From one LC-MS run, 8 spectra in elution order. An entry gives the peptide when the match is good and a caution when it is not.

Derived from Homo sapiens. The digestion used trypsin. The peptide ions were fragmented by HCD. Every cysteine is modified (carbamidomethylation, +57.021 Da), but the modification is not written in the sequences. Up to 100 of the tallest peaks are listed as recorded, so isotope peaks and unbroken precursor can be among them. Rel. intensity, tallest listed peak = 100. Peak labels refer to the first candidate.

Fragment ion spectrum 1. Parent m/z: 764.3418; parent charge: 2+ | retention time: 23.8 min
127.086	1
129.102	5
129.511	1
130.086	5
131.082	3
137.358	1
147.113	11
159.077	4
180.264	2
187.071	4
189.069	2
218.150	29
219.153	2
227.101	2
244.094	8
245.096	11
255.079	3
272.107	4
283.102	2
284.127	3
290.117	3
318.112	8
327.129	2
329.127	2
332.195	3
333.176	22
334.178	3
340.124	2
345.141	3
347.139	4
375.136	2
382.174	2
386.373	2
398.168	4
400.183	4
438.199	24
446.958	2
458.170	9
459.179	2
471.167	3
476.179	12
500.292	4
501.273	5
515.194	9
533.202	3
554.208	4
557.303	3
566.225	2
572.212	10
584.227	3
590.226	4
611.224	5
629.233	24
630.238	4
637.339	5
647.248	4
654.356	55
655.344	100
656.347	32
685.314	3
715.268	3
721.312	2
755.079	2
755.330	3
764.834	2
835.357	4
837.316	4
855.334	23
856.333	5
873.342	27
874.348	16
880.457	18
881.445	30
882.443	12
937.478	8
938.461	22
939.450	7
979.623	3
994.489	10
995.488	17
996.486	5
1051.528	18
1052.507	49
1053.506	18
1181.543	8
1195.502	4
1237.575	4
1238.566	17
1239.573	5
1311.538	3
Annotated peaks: 147.113 [y(1) +K] | 218.150 [y(2) +A] | 333.176 [y(3) +N[Deamidated]] | 501.273 [y(5) +PA] | 655.344 [y(7) +PG] | 881.445 [y(9) +PE] | 938.461 [y(10) +G] | 995.488 [y(11) +G] | 1052.507 [y(12) +G] | 1181.543 [y(13) +E] | 1238.566 [y(14) +G] | 685.314 [y(15)^2+ +M] | 159.077 [b(2) +SA] | 290.117 [b(3) +M] | 347.139 [b(4) +G] | 476.179 [b(5) +E] | 533.202 [b(6) +G] | 590.226 [b(7) +G] | 647.248 [b(8) +G] | 873.342 [b(10) +PE] | 1195.502 [b(14)] | 129.102 [y(1)-18] | 130.086 [y(1)-17] | 272.107 [b(3)-18] | 329.127 [b(4)-18] | 458.170 [b(5)-18] | 515.194 [b(6)-18] | 572.212 [b(7)-18] | 629.233 [b(8)-18] | 855.334 [b(10)-18] | 131.082 [a(2)] | 755.330 [precursor-18^2+] | 187.071 [int. GE] | 189.069 [int. MG] | 227.101 [int. PE] | 244.094 [int. GEG] | 284.127 [int. GPE] | 318.112 [int. MGE] | 375.136 [int. MGEG] | 438.199 [int. PGPAN[Deamidated]] | 219.153 [y(2) isotope] | 334.178 [y(3) isotope] | 630.238 [b(8)-18 isotope] | 656.347 [y(7) isotope] | 856.333 [b(10)-18 isotope] | 874.348 [b(10) isotope] | 882.443 [y(9) isotope] | 996.486 [y(11) isotope] | 1053.506 [y(12) isotope] | 1239.573 [y(14) isotope]
Best hit: SAMGEGGGPEPGPAN[Deamidated]AK
Certainty: confident, 99%

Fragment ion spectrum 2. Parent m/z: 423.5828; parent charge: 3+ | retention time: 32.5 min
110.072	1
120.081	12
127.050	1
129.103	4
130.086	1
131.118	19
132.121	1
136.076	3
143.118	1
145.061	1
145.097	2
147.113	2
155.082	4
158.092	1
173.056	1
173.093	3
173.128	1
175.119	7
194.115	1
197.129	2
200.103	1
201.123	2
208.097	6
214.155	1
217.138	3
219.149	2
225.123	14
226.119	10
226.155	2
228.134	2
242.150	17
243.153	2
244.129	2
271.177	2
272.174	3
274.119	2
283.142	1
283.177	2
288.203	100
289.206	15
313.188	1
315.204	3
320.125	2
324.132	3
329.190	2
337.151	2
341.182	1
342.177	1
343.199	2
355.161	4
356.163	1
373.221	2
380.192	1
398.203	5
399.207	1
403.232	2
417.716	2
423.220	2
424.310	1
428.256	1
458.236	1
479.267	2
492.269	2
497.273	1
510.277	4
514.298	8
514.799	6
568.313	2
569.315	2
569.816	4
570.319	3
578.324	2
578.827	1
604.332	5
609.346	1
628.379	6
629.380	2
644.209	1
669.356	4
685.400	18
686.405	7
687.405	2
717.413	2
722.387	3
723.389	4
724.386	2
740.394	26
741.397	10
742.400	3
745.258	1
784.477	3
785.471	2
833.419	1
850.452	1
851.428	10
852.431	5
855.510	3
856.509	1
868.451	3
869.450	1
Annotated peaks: 175.119 [y(1) +R] | 288.203 [y(2) +L] | 403.232 [y(3) +D] | 628.379 [y(5) +PK] | 685.400 [y(6) +G] | 343.199 [y(6)^2+] | 784.477 [y(7) +V] | 855.510 [y(8) +A] | 428.256 [y(8)^2+] | 514.298 [y(10)^2+ +AT] | 578.324 [y(11)^2+ +Q] | 242.150 [b(2) +LQ] | 313.188 [b(3) +A] | 158.092 [y(1)-17] | 271.177 [y(2)-17] | 569.816 [y(11)-17^2+] | 225.123 [b(2)-17] | 214.155 [a(2)] | 145.097 [int. AT-28] | 155.082 [int. GP] | 173.093 [int. AT] | 200.103 [int. QA] | 226.155 [int. PK] | 228.134 [int. AVG] | 244.129 [int. KD] | 283.177 [int. GPK] | 341.182 [int. PKD] | 398.203 [int. GPKD] | 243.153 [b(2) isotope] | 289.206 [y(2) isotope] | 399.207 [int. GPKD isotope] | 514.799 [y(10)^2+ isotope] | 570.319 [y(11)-17^2+ isotope] | 578.827 [y(11)^2+ isotope] | 629.380 [y(5) isotope] | 686.405 [y(6) isotope] | 687.405 [y(6) 2nd isotope] | 856.509 [y(8) isotope]
Best hit: LQATAVGPKDLR
Certainty: confident, 99%

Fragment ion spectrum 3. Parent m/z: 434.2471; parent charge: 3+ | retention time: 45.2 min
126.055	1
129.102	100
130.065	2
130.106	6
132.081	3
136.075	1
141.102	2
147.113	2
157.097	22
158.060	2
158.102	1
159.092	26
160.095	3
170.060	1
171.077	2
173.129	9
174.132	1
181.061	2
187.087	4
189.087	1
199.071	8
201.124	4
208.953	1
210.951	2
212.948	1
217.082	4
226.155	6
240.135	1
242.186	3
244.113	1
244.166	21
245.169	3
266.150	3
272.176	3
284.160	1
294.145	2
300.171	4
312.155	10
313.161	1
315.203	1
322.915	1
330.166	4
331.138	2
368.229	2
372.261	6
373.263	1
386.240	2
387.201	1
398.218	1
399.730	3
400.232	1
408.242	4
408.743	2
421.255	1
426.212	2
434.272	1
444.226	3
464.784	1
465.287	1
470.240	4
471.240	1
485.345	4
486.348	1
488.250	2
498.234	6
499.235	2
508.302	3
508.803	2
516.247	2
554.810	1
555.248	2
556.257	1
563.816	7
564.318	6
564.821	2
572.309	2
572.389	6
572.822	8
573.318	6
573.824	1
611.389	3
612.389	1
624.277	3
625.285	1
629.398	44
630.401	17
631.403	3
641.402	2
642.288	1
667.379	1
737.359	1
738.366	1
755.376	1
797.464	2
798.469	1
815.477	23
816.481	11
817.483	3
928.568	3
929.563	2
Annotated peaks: 147.113 [y(1) +K] | 244.166 [y(2) +P] | 372.261 [y(3) +K] | 485.345 [y(4) +L] | 629.398 [y(6) +GS] | 315.203 [y(6)^2+] | 815.477 [y(7) +W] | 408.242 [y(7)^2+] | 928.568 [y(8) +L] | 464.784 [y(8)^2+] | 508.302 [y(9)^2+ +S] | 572.822 [y(10)^2+ +Q[Deamidated]] | 157.097 [b(2) +GV] | 226.155 [y(2)-18] | 611.389 [y(6)-18] | 797.464 [y(7)-18] | 399.730 [y(7)-17^2+] | 563.816 [y(10)-18^2+] | 129.102 [a(2)] | 173.129 [int. SL-28] | 189.087 [int. Q[Deamidated]S-28] | 199.071 [int. Q[Deamidated]S-18] | 201.124 [int. SL] | 217.082 [int. Q[Deamidated]S] | 242.186 [int. LK] | 272.176 [int. LW-28] | 300.171 [int. LW] | 312.155 [int. Q[Deamidated]SL-18] | 330.166 [int. Q[Deamidated]SL] | 331.138 [int. WGS] | 386.240 [int. GSLK] | 387.201 [int. SLW] | 444.226 [int. SLWG] | 516.247 [int. Q[Deamidated]SLW] | 159.092 [imm W] | 130.106 [a(2) isotope] | 158.102 [b(2) isotope] | 160.095 [imm W isotope] | 174.132 [int. SL-28 isotope] | 245.169 [y(2) isotope] | 313.161 [int. Q[Deamidated]SL-18 isotope] | 373.263 [y(3) isotope] | 400.232 [y(7)-17^2+ isotope] | 408.743 [y(7)^2+ isotope] | 465.287 [y(8)^2+ isotope] | 486.348 [y(4) isotope] | 508.803 [y(9)^2+ isotope] | 564.318 [y(10)-18^2+ isotope] | 564.821 [y(10)-18^2+ 2nd isotope] | 573.318 [y(10)^2+ isotope] | 573.824 [y(10)^2+ 2nd isotope] | 612.389 [y(6)-18 isotope] | 630.401 [y(6) isotope] | 631.403 [y(6) 2nd isotope] | 798.469 [y(7)-18 isotope] | 816.481 [y(7) isotope] | 817.483 [y(7) 2nd isotope] | 929.563 [y(8) isotope]
Best hit: GVQ[Deamidated]SLWGSLKPK
Certainty: confident, 99%

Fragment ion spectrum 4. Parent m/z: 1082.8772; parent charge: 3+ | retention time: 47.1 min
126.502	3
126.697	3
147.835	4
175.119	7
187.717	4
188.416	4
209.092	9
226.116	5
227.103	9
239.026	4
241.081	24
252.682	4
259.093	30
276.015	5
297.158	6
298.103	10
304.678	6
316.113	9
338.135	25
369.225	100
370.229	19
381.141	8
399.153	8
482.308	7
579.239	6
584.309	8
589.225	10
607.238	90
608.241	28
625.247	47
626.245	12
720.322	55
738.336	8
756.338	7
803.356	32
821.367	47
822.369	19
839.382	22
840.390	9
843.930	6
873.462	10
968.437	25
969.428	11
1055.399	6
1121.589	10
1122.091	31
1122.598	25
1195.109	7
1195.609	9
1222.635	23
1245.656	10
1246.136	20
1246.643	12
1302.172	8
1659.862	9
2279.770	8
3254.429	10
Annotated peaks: 175.119 [y(1) +R] | 369.225 [y(3) +PP] | 482.308 [y(4) +L] | 1222.635 [y(10)] | 873.462 [y(15)^2+] | 1121.589 [y(20)^2+] | 1195.109 [y(21)^2+ +F] | 1245.656 [y(22)^2+ +T] | 1302.172 [y(23)^2+ +L] | 227.103 [b(2) +EP] | 756.338 [b(7)] | 209.092 [b(2)-18] | 338.135 [b(3)-18] | 625.247 [b(6)-18] | 738.336 [b(7)-18] | 839.382 [b(8)-18] | 297.158 [int. PAQ] | 298.103 [int. EEG-18] | 316.113 [int. EEG] | 370.229 [y(3) isotope] | 626.245 [b(6)-18 isotope] | 840.390 [b(8)-18 isotope] | 1122.091 [y(20)^2+ isotope] | 1122.598 [y(20)^2+ 2nd isotope] | 1195.609 [y(21)^2+ isotope]
Best hit: EPEEGTLTFPAQSLSPEPLPQEEEKLPPR as its M+1 isotope
Certainty: probable, 85%

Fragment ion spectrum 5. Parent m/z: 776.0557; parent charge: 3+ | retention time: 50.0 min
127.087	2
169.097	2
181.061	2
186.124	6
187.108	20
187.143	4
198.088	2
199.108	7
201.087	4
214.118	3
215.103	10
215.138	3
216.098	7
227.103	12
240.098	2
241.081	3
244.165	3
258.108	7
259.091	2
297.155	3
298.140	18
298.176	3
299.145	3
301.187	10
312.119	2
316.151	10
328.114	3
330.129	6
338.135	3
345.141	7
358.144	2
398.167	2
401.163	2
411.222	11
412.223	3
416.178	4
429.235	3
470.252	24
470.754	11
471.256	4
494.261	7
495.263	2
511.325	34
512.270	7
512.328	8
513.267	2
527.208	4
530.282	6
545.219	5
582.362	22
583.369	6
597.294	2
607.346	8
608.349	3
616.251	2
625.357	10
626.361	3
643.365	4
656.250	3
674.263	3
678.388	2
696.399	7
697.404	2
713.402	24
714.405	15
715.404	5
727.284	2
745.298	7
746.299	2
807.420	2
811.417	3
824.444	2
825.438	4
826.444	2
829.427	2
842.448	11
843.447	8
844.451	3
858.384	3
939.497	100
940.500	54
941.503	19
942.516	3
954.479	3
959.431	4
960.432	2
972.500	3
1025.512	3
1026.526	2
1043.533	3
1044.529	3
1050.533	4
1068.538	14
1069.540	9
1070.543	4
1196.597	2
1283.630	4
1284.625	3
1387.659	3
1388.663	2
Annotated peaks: 244.165 [y(2) +PK] | 301.187 [y(3) +G] | 511.325 [y(5) +PL] | 582.362 [y(6) +A] | 713.402 [y(7) +M] | 842.448 [y(8) +E] | 939.497 [y(9) +P] | 470.252 [y(9)^2+] | 1068.538 [y(10) +E] | 1196.597 [y(11) +Q] | 1283.630 [y(12) +S] | 215.103 [b(2) +N[Deamidated]V] | 316.151 [b(3) +T] | 429.235 [b(4) +L] | 530.282 [b(5) +T] | 643.365 [b(6) +L] | 1043.533 [b(10)] | 1387.659 [b(13) +SQE] | 1050.533 [y(10)-18] | 298.140 [b(3)-18] | 411.222 [b(4)-18] | 512.270 [b(5)-18] | 625.357 [b(6)-18] | 696.399 [b(7)-18] | 825.438 [b(8)-18] | 954.479 [b(9)-18] | 1025.512 [b(10)-18] | 187.108 [a(2)] | 169.097 [int. AP] | 187.143 [int. TL-28] | 198.088 [int. SQ-18] | 199.108 [int. EP-28] | 201.087 [int. AE] | 215.138 [int. TL] | 216.098 [int. SQ] | 227.103 [int. EP] | 240.098 [int. QE-18] | 241.081 [int. EE-18] | 258.108 [int. QE] | 259.091 [int. EE] | 312.119 [int. AEE-18] | 330.129 [int. AEE] | 345.141 [int. SQE] | 358.144 [int. PEM] | 416.178 [int. EASQ] | 299.145 [b(3)-18 isotope] | 412.223 [b(4)-18 isotope] | 470.754 [y(9)^2+ isotope] | 471.256 [y(9)^2+ 2nd isotope] | 512.328 [y(5) isotope] | 583.369 [y(6) isotope] | 626.361 [b(6)-18 isotope] | 697.404 [b(7)-18 isotope] | 714.405 [y(7) isotope] | 715.404 [y(7) 2nd isotope] | 826.444 [b(8)-18 isotope] | 843.447 [y(8) isotope] | 844.451 [y(8) 2nd isotope] | 940.500 [y(9) isotope] | 941.503 [y(9) 2nd isotope] | 1044.529 [b(10) isotope] | 1069.540 [y(10) isotope] | 1070.543 [y(10) 2nd isotope] | 1284.625 [y(12) isotope] | 1388.663 [b(13) isotope]
Best hit: N[Deamidated]VTLTLAEEASQEPEMAPLGPK
Certainty: confident, 99%

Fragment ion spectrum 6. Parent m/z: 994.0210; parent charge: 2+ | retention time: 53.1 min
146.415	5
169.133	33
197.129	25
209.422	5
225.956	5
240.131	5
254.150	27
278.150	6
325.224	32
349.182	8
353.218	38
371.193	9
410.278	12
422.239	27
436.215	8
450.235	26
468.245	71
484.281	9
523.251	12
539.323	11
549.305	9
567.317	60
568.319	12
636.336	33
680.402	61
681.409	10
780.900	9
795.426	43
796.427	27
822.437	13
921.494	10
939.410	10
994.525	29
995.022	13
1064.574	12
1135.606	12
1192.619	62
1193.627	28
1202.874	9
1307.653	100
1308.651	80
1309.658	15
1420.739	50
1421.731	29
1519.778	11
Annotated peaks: 349.182 [y(3) +SSR] | 436.215 [y(4) +S] | 523.251 [y(5) +S] | 636.336 [y(6) +L] | 822.437 [y(8) +SV] | 1064.574 [y(10) +LE] | 1135.606 [y(11) +A] | 1192.619 [y(12) +G] | 1307.653 [y(13) +N[Deamidated]] | 1420.739 [y(14) +I] | 1519.778 [y(15) +V] | 197.129 [b(2) +PV] | 254.150 [b(3) +G] | 353.218 [b(4) +V] | 468.245 [b(5) +D] | 567.317 [b(6) +V] | 680.402 [b(7) +I] | 795.426 [b(8) +N[Deamidated]] | 450.235 [b(5)-18] | 549.305 [b(6)-18] | 169.133 [a(2)] | 325.224 [a(4)] | 539.323 [a(6)] | 371.193 [int. VGVD] | 568.319 [b(6) isotope] | 681.409 [b(7) isotope] | 796.427 [b(8) isotope] | 1193.627 [y(12) isotope] | 1308.651 [y(13) isotope] | 1309.658 [y(13) 2nd isotope] | 1421.731 [y(14) isotope]
Best hit: PVGVDVIN[Deamidated]GALESVLSSSSR
Certainty: confident, 99%

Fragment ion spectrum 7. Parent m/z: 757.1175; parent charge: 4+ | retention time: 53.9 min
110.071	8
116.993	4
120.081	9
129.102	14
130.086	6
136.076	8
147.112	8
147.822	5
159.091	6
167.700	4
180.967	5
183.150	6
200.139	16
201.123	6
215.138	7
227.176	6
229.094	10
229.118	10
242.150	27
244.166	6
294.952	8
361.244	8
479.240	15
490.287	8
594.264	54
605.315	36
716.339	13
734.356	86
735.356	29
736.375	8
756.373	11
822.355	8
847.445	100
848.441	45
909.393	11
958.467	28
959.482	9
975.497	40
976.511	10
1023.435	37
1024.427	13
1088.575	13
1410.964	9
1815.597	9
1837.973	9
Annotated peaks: 147.112 [y(1) +K] | 361.244 [y(3) +TL] | 490.287 [y(4) +E] | 605.315 [y(5) +D] | 734.356 [y(6) +E] | 847.445 [y(7) +L] | 975.497 [y(8) +Q] | 1088.575 [y(9) +L] | 229.094 [b(2) +NN] | 479.240 [b(4) +LH] | 594.264 [b(5) +D] | 129.102 [y(1)-18] | 130.086 [y(1)-17] | 716.339 [y(6)-18] | 958.467 [y(8)-17] | 201.123 [int. DL-28] | 215.138 [int. TL] | 227.176 [int. LL] | 229.118 [int. DL] | 242.150 [int. LQ] | 110.071 [imm H] | 159.091 [imm W] | 735.356 [y(6) isotope] | 848.441 [y(7) isotope]
Best hit: NNLHDPM[Oxidation]SGGWGEGKDLLLQLEDETLK
Certainty: likely, 70%
Other candidates: NNLHDPMSGGW[Oxidation]GEGKDLLLQLEDETLK (unlikely, 20%)

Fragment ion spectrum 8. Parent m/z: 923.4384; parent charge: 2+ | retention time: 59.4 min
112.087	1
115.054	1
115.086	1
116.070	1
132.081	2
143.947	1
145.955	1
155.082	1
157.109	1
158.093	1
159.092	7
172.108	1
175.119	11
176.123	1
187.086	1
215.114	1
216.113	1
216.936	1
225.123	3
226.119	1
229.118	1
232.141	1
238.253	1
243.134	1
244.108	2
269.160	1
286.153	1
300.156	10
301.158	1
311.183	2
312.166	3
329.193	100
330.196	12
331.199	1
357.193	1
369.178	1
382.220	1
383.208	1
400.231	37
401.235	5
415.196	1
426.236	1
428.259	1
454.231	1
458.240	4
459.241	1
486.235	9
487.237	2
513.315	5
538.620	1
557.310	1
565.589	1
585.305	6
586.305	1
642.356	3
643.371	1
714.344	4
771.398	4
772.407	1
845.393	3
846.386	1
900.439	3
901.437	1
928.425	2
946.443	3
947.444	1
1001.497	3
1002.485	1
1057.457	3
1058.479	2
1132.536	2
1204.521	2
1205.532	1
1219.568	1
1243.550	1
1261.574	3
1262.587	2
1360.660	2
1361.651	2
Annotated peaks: 175.119 [y(1) +R] | 232.141 [y(2) +G] | 329.193 [y(3) +P] | 400.231 [y(4) +A] | 513.315 [y(5) +L] | 642.356 [y(6) +E] | 771.398 [y(7) +E] | 900.439 [y(8) +E] | 1001.497 [y(9) +T] | 1132.536 [y(10) +M] | 1261.574 [y(11) +E] | 243.134 [b(2) +[Acetyl]-SL] | 300.156 [b(3) +G] | 486.235 [b(4) +W] | 585.305 [b(5) +V] | 714.344 [b(6) +E] | 845.393 [b(7) +M] | 946.443 [b(8) +T] | 1204.521 [b(10) +EE] | 157.109 [y(1)-18] | 158.093 [y(1)-17] | 215.114 [y(2)-17] | 311.183 [y(3)-18] | 312.166 [y(3)-17] | 382.220 [y(4)-18] | 383.208 [y(4)-17] | 225.123 [b(2)-18] | 928.425 [b(8)-18] | 1057.457 [b(9)-18] | 458.240 [a(4)] | 557.310 [a(5)] | 155.082 [int. PG] | 216.113 [int. GW-28] | 226.119 [int. APG] | 229.118 [int. VE] | 244.108 [int. GW] | 286.153 [int. WV] | 357.193 [int. LGW] | 415.196 [int. WVE] | 112.087 [imm R-17] | 159.092 [imm W] | 176.123 [y(1) isotope] | 301.158 [b(3) isotope] | 330.196 [y(3) isotope] | 331.199 [y(3) 2nd isotope] | 401.235 [y(4) isotope] | 459.241 [a(4) isotope] | 487.237 [b(4) isotope] | 586.305 [b(5) isotope] | 772.407 [y(7) isotope] | 901.437 [y(8) isotope] | 947.444 [b(8) isotope] | 1205.532 [b(10) isotope] | 1262.587 [y(11) isotope]
Best hit: [Acetyl]-SLGWVEMTEEELAPGR
Certainty: confident, 99%